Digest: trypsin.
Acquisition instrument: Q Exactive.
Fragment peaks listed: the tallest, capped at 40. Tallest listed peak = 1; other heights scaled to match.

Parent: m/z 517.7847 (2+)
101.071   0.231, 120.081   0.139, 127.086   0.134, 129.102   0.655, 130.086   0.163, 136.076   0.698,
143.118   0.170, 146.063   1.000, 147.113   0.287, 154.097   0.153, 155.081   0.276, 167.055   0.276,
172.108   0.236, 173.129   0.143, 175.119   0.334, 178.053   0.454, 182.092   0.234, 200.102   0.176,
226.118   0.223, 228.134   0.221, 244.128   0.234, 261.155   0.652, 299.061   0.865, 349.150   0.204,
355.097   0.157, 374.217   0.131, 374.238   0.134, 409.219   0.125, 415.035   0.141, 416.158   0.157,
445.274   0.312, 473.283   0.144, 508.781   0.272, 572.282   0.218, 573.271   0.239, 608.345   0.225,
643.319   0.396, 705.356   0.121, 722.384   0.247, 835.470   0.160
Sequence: QALNYAINK (99%)
Mass error: -0.8 ppm; Intensity explained: 57%; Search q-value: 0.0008
Ion assignments:
a1+: 101.071
y1-H2O+: 129.102
y1-NH3+: 130.086
imm Y: 136.076
y1+: 147.113
a2+: 172.108
b2-H2O+: 182.092
b2+: 200.102
int. LN: 228.134
y2-NH3+: 244.128
y2+: 261.155
int. NYA: 349.150
y3+: 374.238
b4-H2O+: 409.219
y4+: 445.274
precursor-H2O++: 508.781
b5-H2O+: 572.282
b5-NH3+: 573.271
y5+: 608.345
b6-H2O+: 643.319
y6-NH3+: 705.356
y6+: 722.384
y7+: 835.470